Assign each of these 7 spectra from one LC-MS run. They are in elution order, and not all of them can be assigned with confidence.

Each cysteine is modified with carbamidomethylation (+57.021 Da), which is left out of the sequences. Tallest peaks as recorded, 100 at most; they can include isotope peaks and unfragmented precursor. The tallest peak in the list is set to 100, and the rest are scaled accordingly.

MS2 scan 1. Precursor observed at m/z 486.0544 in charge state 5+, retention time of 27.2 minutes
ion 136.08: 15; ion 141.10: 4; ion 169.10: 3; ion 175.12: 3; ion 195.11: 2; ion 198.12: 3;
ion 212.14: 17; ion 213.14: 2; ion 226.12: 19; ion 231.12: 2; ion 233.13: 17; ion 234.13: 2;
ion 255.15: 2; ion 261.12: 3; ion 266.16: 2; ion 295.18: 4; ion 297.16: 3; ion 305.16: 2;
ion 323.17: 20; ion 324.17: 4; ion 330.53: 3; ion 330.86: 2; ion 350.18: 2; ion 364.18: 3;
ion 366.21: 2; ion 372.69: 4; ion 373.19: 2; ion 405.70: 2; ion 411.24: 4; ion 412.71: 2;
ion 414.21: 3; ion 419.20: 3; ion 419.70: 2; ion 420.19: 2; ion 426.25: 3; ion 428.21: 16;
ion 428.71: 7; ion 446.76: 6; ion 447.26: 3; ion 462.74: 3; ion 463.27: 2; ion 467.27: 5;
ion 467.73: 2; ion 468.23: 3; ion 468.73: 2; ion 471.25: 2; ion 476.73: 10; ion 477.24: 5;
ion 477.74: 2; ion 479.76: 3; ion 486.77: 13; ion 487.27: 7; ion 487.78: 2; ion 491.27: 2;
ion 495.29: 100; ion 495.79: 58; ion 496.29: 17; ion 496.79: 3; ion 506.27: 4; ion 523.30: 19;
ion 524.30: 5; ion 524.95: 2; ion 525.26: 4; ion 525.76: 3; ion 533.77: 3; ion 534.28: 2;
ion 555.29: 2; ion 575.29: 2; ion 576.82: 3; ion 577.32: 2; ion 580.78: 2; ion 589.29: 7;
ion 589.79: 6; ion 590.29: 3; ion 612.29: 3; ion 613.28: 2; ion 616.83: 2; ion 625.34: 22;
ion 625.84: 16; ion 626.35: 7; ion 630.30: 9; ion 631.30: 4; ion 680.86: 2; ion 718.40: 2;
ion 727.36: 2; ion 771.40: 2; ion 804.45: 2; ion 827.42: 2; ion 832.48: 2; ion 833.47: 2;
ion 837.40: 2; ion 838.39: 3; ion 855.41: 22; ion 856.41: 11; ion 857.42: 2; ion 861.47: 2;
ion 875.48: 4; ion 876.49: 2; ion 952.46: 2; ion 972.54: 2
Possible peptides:
1. KHNSYPQPPQPYPAQR(+14.02)PPGPR, probability 90%
Ion assignments: y1 175.12, y4 426.25, y5 523.30, y7^2 411.24, y8^2 446.76, y9^2 495.29, y9^3 330.53, y10^2 576.82, y11^2 625.34, b2 266.16, b5 630.30, b6 727.36, b6^2 364.18, b7 855.41, b7^2 428.21, b8 952.46, b8^2 476.73, b9^2 525.26, b10^2 589.29, y2-NH3 255.15, y5-NH3 506.27, y7-NH3 804.45, y8-NH3 875.48, y9-NH3 972.54, y11-NH3^2 616.83, y12-NH3^2 680.86, b5-H2O 612.29, b5-NH3 613.28, b7-H2O 837.40, b7-NH3 838.39, b7-H2O^2 419.20, b7-NH3^2 419.70, b8-H2O^2 467.73, b8-NH3^2 468.23, b10-NH3^2 580.78, a7 827.42, PA-CO internal 141.10, PA internal 169.10, PP internal 195.11, PQ-CO internal 198.12, PQ internal 226.12, YP-CO internal 233.13, YP internal 261.12, PAQ internal 297.16, PQP internal 323.17, PAQR(+14.02) internal 467.27, Y immonium 136.08, YP-CO internal 13C 234.13, PQP internal 13C 324.17, y9^3 13C 330.86, b7^2 13C 428.71, y8^2 13C 447.26, b8-NH3^2 13C 468.73, b8^2 13C 477.24, b8^2 13C2 477.74, y9^2 13C 495.79, y9^2 13C2 496.29, y9^2 13C3 496.79, y5 13C 524.30, b9^2 13C 525.76, y10^2 13C 577.32, b10^2 13C 589.79, b10^2 13C2 590.29, y11^2 13C 625.84, y11^2 13C2 626.35, b5 13C 631.30, b7 13C 856.41, b7 13C2 857.42, y8-NH3 13C 876.49

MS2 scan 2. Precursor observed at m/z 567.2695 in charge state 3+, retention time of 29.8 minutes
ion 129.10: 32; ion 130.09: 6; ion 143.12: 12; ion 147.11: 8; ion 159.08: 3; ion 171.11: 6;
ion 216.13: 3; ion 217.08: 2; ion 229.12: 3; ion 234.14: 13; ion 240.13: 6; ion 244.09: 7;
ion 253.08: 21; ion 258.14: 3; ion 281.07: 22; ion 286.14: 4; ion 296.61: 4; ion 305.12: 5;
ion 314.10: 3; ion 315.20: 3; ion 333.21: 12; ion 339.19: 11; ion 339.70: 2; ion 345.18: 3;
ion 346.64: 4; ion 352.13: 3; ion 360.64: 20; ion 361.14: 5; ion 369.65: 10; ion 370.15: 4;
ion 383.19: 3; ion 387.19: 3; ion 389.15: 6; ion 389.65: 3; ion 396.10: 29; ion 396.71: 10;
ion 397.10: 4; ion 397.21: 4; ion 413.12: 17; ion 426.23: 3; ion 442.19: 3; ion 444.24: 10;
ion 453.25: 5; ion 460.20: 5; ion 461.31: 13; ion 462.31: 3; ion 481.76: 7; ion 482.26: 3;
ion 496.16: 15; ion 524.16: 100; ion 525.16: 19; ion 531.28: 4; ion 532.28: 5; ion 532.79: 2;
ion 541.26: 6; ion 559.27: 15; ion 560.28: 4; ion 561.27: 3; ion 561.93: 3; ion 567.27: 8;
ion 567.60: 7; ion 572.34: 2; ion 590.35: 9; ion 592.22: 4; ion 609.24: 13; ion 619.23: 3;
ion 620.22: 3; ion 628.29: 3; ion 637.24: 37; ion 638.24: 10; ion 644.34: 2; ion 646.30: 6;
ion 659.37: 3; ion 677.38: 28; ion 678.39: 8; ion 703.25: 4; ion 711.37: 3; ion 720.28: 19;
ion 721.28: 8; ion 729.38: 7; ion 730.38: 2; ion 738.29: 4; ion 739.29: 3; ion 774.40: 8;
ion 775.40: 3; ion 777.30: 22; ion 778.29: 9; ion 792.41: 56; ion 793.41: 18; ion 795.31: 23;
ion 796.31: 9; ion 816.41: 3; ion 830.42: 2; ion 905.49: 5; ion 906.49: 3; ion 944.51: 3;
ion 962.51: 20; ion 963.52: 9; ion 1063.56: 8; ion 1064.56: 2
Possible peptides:
1. CHDQ(-17.03)LTGLDSEKVSK, probability 75%
2. other, probability 25%
Ion assignments: y1 147.11, y2 234.14, y3 333.21, y4 461.31, y5 590.35, y6 677.38, y6^2 339.19, y7 792.41, y7^2 396.71, y8 905.49, y8^2 453.25, y9 962.51, y9^2 481.76, y10 1063.56, y10^2 532.28, y12^2 644.34, b3 413.12, b4 524.16, b5 637.24, b6 738.29, b6^2 369.65, b7 795.31, y1-H2O 129.10, y1-NH3 130.09, y2-H2O 216.13, y3-H2O 315.20, y5-H2O 572.34, y6-H2O 659.37, y7-H2O 774.40, y8-H2O^2 444.24, y9-H2O 944.51, b5-H2O 619.23, b5-NH3 620.22, b6-H2O 720.28, b6-H2O^2 360.64, b7-H2O 777.30, b7-H2O^2 389.15, a4 496.16, a5 609.24, precursor-H2O^3 561.27, precursor^3 567.27, GL-CO internal 143.12, TG internal 159.08, GL internal 171.11, SE internal 217.08, LD internal 229.12, EK-H2O internal 240.13, EK internal 258.14, GLD internal 286.14, SEK internal 345.18, Q(-17.03)LTG internal 383.19, TGLD internal 387.19, DSEK internal 460.20, y6^2 13C 339.70, b6-H2O^2 13C 361.14, b6^2 13C 370.15, b7-H2O^2 13C 389.65, y7^2 13C 397.21, y4 13C 462.31, y9^2 13C 482.26, b4 13C 525.16, y10^2 13C 532.79, precursor^3 13C 567.60, b5 13C 638.24, y6 13C 678.39, b6-H2O 13C 721.28, b6 13C 739.29, y7-H2O 13C 775.40, y7 13C 793.41, b7 13C 796.31, y8 13C 906.49, y9 13C 963.52, y10 13C 1064.56

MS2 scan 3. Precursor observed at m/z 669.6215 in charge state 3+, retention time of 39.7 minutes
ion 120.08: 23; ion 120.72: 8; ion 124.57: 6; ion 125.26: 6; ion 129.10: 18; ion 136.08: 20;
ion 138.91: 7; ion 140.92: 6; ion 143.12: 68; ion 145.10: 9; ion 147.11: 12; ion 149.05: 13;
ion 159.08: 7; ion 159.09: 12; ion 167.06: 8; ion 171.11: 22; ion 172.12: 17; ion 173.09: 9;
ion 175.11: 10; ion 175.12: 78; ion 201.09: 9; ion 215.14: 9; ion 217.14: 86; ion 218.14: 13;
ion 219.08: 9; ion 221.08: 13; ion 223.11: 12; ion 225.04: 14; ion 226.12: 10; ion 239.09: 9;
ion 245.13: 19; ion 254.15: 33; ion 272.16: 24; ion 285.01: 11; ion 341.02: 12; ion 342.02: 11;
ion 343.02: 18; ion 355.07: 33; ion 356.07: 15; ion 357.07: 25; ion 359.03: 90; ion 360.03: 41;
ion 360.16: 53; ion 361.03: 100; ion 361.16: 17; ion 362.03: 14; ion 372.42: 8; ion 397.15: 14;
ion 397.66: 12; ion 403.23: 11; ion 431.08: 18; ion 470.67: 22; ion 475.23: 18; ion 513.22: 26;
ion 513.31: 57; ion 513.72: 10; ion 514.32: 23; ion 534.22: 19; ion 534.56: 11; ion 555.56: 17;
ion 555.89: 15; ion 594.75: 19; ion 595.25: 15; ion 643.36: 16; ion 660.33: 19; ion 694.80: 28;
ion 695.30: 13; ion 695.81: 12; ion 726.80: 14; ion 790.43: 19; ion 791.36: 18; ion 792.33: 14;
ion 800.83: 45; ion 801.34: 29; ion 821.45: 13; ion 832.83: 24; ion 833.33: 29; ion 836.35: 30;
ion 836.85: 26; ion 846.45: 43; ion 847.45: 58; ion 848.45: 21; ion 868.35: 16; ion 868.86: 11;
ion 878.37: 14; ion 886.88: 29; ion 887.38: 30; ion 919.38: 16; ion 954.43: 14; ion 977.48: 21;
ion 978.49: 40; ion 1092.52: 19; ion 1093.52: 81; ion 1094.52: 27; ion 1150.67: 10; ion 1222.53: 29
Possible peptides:
1. GLTAPDAEM(+15.99)LYMQEVER with a calcium ion in place of two protons (+37.947 Da); the site is not settled, probability 90%
Ion assignments: y1 175.12, y3 403.23, y5 660.33, y6 791.36, y7 954.43, y11^2 726.80, y13^2 832.83, y14^2 868.35, b2 171.11, b3 272.16, y11-CH4SO^2 694.80, y13-CH4SO^2 800.83, y14-CH4SO^2 836.35, b3-H2O 254.15, a2 143.12, Y immonium 136.08, y11-CH4SO^2 13C 695.30, y13-CH4SO^2 13C 801.34, y13^2 13C 833.33, y14-CH4SO^2 13C 836.85, y14^2 13C 868.86

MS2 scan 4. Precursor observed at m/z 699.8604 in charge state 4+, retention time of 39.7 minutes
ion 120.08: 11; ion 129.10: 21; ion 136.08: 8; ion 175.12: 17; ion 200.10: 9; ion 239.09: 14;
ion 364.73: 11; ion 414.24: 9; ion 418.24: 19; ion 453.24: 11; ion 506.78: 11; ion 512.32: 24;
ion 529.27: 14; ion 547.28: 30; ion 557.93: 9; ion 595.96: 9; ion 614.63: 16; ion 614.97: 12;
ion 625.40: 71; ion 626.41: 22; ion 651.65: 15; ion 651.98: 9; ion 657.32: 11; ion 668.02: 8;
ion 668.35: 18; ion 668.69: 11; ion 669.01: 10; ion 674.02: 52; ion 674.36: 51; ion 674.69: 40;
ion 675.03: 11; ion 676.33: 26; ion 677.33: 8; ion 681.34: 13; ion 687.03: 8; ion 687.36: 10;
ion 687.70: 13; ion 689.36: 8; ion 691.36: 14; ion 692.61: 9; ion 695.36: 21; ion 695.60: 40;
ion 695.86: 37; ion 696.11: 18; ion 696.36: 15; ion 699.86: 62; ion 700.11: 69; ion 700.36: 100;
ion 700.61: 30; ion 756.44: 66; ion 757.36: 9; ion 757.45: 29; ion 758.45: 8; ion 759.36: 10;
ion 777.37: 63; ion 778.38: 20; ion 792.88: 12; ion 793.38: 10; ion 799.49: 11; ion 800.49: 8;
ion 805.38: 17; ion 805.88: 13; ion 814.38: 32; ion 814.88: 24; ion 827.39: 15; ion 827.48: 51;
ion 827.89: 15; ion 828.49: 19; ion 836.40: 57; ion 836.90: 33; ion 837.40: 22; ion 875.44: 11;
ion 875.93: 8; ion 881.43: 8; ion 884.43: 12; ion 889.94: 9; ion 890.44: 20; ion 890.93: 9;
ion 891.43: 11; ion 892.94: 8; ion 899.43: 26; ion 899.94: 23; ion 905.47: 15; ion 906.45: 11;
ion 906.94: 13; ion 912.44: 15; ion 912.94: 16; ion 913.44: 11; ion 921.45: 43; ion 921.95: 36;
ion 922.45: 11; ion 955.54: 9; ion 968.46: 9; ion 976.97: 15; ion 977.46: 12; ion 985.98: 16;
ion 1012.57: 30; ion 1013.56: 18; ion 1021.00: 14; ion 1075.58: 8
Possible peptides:
1. LRELLMAQGLSASALEGLKTEEGSVR with a calcium ion in place of two protons (+37.947 Da) (unlocalised), probability 90%
Ion assignments: y1 175.12, y4 418.24, y5 547.28, y6 676.33, y7 777.37, y8 905.47, y8^2 453.24, y10 1075.58, y14^2 757.36, y15^2 792.88, y16^2 836.40, y16^3 557.93, y17^2 892.94, y18^2 921.45, y18^3 614.63, y19^3 657.32, y20^2 1021.00, b4 512.32, b5 625.40, b6 756.44, b7 827.48, b7^2 414.24, b8 955.54, b9 1012.57, b9^2 506.78, b17^2 889.94, b19^3 674.02, y5-H2O 529.27, y7-H2O 759.36, y16-H2O^2 827.39, y17-NH3^2 884.43, y18-H2O^2 912.44, y19-NH3^2 976.97, b17-NH3^2 881.43, a7 799.49, precursor-H2O^4 695.36, precursor-NH3^4 695.60, precursor^4 699.86, AQ internal 200.10, y18^3 13C 614.97, b5 13C 626.41, b19^3 13C 674.36, b19^3 13C2 674.69, b19^3 13C3 675.03, y6 13C 677.33, precursor-NH3^4 13C 695.86, precursor-NH3^4 13C2 696.11, precursor-NH3^4 13C3 696.36, precursor^4 13C 700.11, precursor^4 13C2 700.36, precursor^4 13C3 700.61, b6 13C 757.45, b6 13C2 758.45, y7 13C 778.38, y15^2 13C 793.38, a7 13C 800.49, y16-H2O^2 13C 827.89, b7 13C 828.49, y16^2 13C 836.90, y16^2 13C2 837.40, y18-H2O^2 13C 912.94, y18-H2O^2 13C2 913.44, y18^2 13C 921.95, y18^2 13C2 922.45, b9 13C 1013.56

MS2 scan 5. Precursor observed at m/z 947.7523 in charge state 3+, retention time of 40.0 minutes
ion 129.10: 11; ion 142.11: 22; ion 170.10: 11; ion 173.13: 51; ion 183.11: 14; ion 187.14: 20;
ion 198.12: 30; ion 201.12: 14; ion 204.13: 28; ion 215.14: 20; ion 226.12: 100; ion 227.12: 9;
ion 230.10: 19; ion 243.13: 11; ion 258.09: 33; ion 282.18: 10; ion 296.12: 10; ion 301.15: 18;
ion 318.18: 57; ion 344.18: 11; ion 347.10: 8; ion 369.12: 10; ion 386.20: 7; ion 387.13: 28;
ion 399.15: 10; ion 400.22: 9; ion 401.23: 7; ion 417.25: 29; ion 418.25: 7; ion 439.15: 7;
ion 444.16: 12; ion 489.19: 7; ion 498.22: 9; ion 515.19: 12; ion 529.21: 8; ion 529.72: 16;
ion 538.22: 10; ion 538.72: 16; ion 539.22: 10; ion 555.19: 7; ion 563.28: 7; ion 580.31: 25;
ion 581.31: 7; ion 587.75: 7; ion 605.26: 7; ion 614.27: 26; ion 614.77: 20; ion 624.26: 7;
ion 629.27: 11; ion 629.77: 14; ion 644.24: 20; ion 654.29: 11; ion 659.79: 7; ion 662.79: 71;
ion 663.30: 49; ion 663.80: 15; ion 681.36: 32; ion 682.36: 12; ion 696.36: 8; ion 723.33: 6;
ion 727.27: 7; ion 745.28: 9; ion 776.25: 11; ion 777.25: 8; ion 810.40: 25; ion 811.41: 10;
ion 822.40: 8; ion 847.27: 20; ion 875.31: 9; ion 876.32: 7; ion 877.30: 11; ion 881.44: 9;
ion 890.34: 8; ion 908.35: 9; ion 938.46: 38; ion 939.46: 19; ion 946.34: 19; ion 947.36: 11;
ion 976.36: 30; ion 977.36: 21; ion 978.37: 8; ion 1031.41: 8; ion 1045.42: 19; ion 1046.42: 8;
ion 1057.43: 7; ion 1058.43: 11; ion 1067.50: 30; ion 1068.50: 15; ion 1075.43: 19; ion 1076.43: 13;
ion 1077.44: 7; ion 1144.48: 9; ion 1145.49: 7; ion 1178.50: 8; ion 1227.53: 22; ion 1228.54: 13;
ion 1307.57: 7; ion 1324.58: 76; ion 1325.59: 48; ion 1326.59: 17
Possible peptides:
1. SIPQPDGEVVVTLEPCEGAETYVNGK plus an iron(III) ion in place of three protons (+52.911 Da), site not determined, probability 90%
Ion assignments: y2 204.13, y3 318.18, y4 417.25, y5 580.31, y6 681.36, y7 810.40, y8 881.44, y9 938.46, y10 1067.50, y11 1227.53, y11^2 614.27, y12 1324.58, y12^2 662.79, b2 201.12, b8 877.30, b9 976.36, b10 1075.43, y1-H2O 129.10, y3-NH3 301.15, y4-NH3 400.22, y5-NH3 563.28, y11-H2O^2 605.26, y12-NH3 1307.57, b2-H2O 183.11, a2 173.13, TL-CO internal 187.14, PQ-CO internal 198.12, TL internal 215.14, PQ internal 226.12, PC-CO internal 230.10, LE internal 243.13, PC internal 258.09, TLE internal 344.18, CEG internal 347.10, EPC-H2O internal 369.12, EPC internal 387.13, PCEG internal 444.16, PCEGA internal 515.19, PCEGAE internal 644.24, PQ internal 13C 227.12, y4 13C 418.25, y5 13C 581.31, y11^2 13C 614.77, y12^2 13C 663.30, y12^2 13C2 663.80, y6 13C 682.36, y7 13C 811.41, y9 13C 939.46, b9 13C 977.36, b9 13C2 978.37, y10 13C 1068.50, b10 13C 1076.43, b10 13C2 1077.44, y11 13C 1228.54, y12 13C 1325.59, y12 13C2 1326.59

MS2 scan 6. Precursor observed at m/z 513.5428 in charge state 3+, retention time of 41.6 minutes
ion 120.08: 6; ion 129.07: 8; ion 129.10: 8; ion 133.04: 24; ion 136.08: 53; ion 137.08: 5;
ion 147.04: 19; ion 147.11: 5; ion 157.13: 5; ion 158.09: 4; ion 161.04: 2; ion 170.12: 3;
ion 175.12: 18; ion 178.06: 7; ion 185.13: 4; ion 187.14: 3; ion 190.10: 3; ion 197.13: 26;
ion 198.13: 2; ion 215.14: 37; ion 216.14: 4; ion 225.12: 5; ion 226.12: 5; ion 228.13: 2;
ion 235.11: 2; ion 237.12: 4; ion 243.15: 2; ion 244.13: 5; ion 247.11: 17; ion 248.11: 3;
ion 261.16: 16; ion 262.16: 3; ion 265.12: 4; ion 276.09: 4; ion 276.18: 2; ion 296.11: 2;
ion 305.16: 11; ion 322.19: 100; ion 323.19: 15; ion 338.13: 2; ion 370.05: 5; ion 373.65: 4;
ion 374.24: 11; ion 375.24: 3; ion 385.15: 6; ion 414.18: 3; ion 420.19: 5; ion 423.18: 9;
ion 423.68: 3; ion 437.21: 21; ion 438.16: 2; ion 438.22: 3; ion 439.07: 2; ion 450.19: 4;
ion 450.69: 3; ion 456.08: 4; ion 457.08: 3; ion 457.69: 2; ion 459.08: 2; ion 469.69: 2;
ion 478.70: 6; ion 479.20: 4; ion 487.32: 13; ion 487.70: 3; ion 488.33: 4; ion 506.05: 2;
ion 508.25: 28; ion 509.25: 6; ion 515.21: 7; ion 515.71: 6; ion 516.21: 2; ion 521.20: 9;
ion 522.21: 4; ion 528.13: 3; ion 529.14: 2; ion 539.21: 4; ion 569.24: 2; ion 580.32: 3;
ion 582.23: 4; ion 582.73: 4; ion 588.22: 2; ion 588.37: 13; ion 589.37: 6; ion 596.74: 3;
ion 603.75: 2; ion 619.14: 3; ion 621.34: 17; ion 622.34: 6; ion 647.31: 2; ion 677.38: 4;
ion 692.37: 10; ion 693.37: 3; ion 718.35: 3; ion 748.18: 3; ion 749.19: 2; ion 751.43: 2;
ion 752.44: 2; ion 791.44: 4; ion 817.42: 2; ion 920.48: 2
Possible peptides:
1. EICYEVALADFR plus an iron(III) ion in place of three protons (+52.911 Da), site not determined, probability 90%
Ion assignments: y1 175.12, y2 322.19, y3 437.21, y4 508.25, y5 621.34, y6 692.37, y7 791.44, y8 920.48, b3 456.08, b4 619.14, b5 748.18, y1-NH3 158.09, y2-NH3 305.16, y3-NH3 420.19, AL-CO internal 157.13, AL internal 185.13, F immonium 120.08, C(cam) immonium 133.04, Y immonium 136.08, Y immonium 13C 137.08, y2 13C 323.19, y3 13C 438.22, y4 13C 509.25, y5 13C 622.34, y6 13C 693.37, b5 13C 749.19

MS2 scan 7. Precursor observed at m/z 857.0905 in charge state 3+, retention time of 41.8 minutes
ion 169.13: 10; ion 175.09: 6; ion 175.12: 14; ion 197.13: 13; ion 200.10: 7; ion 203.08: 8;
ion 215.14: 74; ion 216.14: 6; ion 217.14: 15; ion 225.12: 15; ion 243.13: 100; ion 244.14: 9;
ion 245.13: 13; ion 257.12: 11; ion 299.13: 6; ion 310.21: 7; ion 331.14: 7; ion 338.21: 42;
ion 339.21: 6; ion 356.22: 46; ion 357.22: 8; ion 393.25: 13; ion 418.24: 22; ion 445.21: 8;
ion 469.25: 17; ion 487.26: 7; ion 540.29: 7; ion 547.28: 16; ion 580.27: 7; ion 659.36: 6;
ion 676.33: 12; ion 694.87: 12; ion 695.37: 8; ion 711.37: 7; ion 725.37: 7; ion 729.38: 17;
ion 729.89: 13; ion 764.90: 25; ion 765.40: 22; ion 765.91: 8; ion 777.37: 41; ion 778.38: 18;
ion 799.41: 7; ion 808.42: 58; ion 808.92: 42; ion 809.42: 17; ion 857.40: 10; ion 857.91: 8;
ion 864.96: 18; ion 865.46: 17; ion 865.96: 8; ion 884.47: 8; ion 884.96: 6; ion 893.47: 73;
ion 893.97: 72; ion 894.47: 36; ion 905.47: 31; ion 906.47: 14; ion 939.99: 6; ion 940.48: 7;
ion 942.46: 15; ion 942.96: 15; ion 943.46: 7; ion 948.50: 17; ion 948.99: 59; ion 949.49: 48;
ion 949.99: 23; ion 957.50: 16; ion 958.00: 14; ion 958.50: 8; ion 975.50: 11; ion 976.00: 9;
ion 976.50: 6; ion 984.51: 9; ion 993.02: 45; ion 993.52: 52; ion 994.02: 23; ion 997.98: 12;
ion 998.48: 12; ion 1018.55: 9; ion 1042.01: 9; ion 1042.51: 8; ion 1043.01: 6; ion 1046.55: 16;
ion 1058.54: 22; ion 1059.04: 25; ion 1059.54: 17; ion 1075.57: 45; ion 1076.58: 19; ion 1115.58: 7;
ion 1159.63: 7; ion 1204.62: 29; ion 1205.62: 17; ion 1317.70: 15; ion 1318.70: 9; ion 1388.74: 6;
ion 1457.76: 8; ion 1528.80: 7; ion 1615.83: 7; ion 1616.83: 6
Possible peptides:
1. ELLMAQGLSAS(+79.97)ALEGLKTEEGSVR, probability 99%
Ion assignments: y1 175.12, y4 418.24, y5 547.28, y6 676.33, y7 777.37, y8 905.47, y9 1018.55, y10 1075.57, y11 1204.62, y12 1317.70, y12^2 659.36, y13 1388.74, y13^2 694.87, y18^2 942.46, y20^2 1042.01, b2 243.13, b3 356.22, b4 487.26, y10-NH3 1058.54, y14-H3PO4 1457.76, y14-H3PO4^2 729.38, y15-H3PO4 1528.80, y15-H3PO4^2 764.90, y16-H3PO4 1615.83, y16-H3PO4^2 808.42, y17-H3PO4^2 864.96, y18-H3PO4^2 893.47, y19-H3PO4^2 957.50, y19-NH3^2 997.98, y20-H3PO4^2 993.02, b2-H2O 225.12, b3-H2O 338.21, b4-H2O 469.25, b5-H2O 540.29, b7-H2O 725.37, a2 215.14, MA-CO internal 175.09, AQ internal 200.10, MA internal 203.08, LM-CO internal 217.14, LM internal 245.13, AQG internal 257.12, MAQ internal 331.14, a2 13C 216.14, b2 13C 244.14, b3-H2O 13C 339.21, b3 13C 357.22, y13^2 13C 695.37, y14-H3PO4^2 13C 729.89, y15-H3PO4^2 13C 765.40, y15-H3PO4^2 13C2 765.91, y7 13C 778.38, y16-H3PO4^2 13C 808.92, y16-H3PO4^2 13C2 809.42, y17-H3PO4^2 13C 865.46, y17-H3PO4^2 13C2 865.96, y18-H3PO4^2 13C 893.97, y18-H3PO4^2 13C2 894.47, y8 13C 906.47, y18^2 13C 942.96, y18^2 13C2 943.46, y19-H3PO4^2 13C 958.00, y19-H3PO4^2 13C2 958.50, y20-H3PO4^2 13C 993.52, y20-H3PO4^2 13C2 994.02, y19-NH3^2 13C 998.48, y20^2 13C 1042.51, y20^2 13C2 1043.01, y10-NH3 13C 1059.54, y10 13C 1076.58, y11 13C 1205.62, y12 13C 1318.70, y16-H3PO4 13C 1616.83

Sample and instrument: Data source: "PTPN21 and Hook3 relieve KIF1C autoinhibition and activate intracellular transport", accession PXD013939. The biological material was derived from Homo sapiens. The sample: material: purified recombinant KIF1C-GFP with PTPN21 FERM domain; treatment: PTPN21 FERM domain; salt: 150 mM NaCl. Peptides were generated by digestion with trypsin. Instrument for these spectra: Orbitrap Fusion.